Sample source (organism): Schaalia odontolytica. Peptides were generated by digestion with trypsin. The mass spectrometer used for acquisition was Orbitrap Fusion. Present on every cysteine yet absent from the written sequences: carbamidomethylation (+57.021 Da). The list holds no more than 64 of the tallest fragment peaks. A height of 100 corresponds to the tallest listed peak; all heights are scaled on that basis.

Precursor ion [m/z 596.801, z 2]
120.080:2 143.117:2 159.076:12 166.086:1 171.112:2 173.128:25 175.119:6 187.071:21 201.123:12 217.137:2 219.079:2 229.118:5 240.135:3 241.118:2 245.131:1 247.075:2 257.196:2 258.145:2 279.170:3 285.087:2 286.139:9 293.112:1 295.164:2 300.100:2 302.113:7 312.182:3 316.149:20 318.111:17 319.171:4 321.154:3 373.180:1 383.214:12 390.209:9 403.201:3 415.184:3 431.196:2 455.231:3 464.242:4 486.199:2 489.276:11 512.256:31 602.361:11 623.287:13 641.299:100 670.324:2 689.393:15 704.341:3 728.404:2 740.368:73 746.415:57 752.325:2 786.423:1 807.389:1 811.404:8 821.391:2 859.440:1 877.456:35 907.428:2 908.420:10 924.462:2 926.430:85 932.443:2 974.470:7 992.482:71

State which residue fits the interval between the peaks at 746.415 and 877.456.
They sit 131.041 apart, and that matches methionine (M) (residue mass 131.040).

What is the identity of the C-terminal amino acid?
R, that is, arginine.

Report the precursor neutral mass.
By the relation M = (m/z − 1.00728) × 2, M is 1191.587 Da.

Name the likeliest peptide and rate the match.
SLDMGSLVAGSR [very strong, 99%]

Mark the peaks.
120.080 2 unknown
143.117 2 unknown
159.076 12 unknown
166.086 1 unknown
171.112 2 unknown
173.128 25 a(2)+
175.119 6 y(1)+
187.071 21 unknown
201.123 12 b(2)+
217.137 2 unknown
219.079 2 unknown
229.118 5 unknown
240.135 3 internal GSL-H2O
241.118 2 unknown
245.131 1 unknown
247.075 2 unknown
257.196 2 unknown
258.145 2 internal GSL
279.170 3 unknown
285.087 2 unknown
286.139 9 unknown
293.112 1 unknown
295.164 2 unknown
300.100 2 unknown
302.113 7 unknown
312.182 3 unknown
316.149 20 b(3)+
318.111 17 unknown
319.171 4 y(3)+
321.154 3 unknown
373.180 1 y(4)-NH3+
383.214 12 unknown
390.209 9 y(4)+
403.201 3 unknown
415.184 3 unknown
431.196 2 unknown
455.231 3 unknown
464.242 4 unknown
486.199 2 b(5)-H2O+
489.276 11 y(5)+
512.256 31 unknown
602.361 11 y(6)+
623.287 13 unknown
641.299 100 unknown
670.324 2 unknown
689.393 15 y(7)+
704.341 3 unknown
728.404 2 y(8)-H2O+
740.368 73 unknown
746.415 57 y(8)+
752.325 2 unknown
786.423 1 unknown
807.389 1 unknown
811.404 8 unknown
821.391 2 unknown
859.440 1 y(9)-H2O+
877.456 35 y(9)+
907.428 2 unknown
908.420 10 unknown
924.462 2 unknown
926.430 85 unknown
932.443 2 unknown
974.470 7 y(10)-H2O+
992.482 71 y(10)+

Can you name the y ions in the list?
y1, y3, y4, y5, y6, y7, y8, y9 and y10.

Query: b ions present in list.
b2 and b3.

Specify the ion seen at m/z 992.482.
Peak at m/z 992.482, assigned y(10)+: the last 10 residues (DMGSLVAGSR), charge 1+.

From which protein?
NDP-hexose 4-ketoreductase (CYJ22_02020, A0A2I1I2D4), residues 256 to 267 (other genes whose proteins hold it: 3).